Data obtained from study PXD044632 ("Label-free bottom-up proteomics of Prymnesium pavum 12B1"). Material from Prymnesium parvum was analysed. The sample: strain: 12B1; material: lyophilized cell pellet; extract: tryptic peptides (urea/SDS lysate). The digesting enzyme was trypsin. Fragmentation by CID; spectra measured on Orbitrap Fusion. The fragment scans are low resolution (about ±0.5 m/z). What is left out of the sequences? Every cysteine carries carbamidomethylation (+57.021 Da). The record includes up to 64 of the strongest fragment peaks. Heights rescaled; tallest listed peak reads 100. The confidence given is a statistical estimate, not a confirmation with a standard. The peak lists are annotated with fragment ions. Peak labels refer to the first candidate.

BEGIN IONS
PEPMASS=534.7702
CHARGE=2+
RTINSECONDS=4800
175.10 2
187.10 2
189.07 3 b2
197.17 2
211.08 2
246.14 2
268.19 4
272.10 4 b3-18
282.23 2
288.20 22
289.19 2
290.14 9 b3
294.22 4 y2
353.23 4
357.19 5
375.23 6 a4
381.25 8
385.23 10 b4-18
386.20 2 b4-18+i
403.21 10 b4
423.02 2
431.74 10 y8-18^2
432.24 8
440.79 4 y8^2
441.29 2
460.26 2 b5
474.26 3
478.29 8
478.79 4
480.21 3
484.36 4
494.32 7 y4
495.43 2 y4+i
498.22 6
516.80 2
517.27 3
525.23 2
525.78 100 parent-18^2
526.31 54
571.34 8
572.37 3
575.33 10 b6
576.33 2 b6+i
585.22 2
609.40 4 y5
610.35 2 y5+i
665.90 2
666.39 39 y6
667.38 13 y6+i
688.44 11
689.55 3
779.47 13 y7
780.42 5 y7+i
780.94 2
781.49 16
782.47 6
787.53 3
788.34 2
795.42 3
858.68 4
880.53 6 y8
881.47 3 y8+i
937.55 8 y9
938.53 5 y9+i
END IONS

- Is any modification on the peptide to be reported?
  Negative.

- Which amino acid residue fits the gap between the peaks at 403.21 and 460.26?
  The gap equals 57.05 and corresponds to glycine (G), which has a residue mass of 57.02.

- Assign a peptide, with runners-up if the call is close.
  MGTIGDSIFK (98%)